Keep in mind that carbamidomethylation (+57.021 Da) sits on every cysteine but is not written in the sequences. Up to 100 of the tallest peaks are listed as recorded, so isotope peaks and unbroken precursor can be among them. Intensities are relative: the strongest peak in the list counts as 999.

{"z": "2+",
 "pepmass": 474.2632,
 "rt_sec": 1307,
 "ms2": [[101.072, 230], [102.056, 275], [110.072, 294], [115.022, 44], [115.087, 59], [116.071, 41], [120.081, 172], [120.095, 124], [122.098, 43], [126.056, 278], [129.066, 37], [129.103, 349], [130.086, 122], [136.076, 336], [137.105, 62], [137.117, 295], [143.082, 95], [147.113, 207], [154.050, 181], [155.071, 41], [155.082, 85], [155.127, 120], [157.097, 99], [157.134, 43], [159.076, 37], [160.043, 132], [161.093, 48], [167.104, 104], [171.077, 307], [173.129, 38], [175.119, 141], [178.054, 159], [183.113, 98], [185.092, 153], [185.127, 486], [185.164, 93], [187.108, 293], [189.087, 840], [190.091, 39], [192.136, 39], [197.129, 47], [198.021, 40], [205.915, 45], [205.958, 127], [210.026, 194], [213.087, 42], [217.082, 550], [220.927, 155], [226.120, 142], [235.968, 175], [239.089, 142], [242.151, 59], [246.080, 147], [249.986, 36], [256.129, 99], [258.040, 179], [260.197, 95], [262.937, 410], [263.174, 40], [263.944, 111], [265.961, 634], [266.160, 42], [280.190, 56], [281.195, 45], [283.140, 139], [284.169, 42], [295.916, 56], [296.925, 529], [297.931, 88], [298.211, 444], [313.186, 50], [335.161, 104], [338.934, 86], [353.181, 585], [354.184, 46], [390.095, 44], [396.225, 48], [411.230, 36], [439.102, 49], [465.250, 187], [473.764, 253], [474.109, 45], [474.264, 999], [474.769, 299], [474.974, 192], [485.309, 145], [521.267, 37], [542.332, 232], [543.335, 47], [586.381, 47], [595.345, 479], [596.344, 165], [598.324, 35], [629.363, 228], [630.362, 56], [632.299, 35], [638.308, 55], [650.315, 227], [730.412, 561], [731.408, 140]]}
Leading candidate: R[+10.0083]ADPAELR[+10.0083]
Match confidence: fairly confident
PTMs: a heavy SILAC label on R1 and a heavy SILAC label on R8
Molecular formula: C26[13C]12H66N6[15N]8O13
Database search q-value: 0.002
Protein match: Electrogenic aspartate/glutamate antiporter SLC25A13, mitochondrial (SLC25A13, Q9UJS0)
Observed mass: 946.512 Da
Stretches of unproven order: R1-D3, P4-A5
Explained peaks:
- 185.13: y1 +R[+10.0083]
- 298.21: y2 +L
- 595.35: y5 +PAE
- 353.18: b3 +R[+10.0083]AD
- 521.27: b5 +PA
- 650.32: b6 +E
- 632.30: b6-18
- 474.26: prec^2
- 102.06: E immonium
- 354.18: b3 isotope
- 474.77: prec^2 isotope
- 596.34: y5 isotope

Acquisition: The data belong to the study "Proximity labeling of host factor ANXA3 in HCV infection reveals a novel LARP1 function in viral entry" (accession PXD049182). Experimental condition: organism: Homo sapiens; hepatitis C virus; strain: Huh7.5; material: cell lysate streptavidin pull-down; extract: biotinylated proteins, streptavidin enrichment, in-gel trypsin digest. Proteins were digested with trypsin. Setup: Q Exactive, HCD.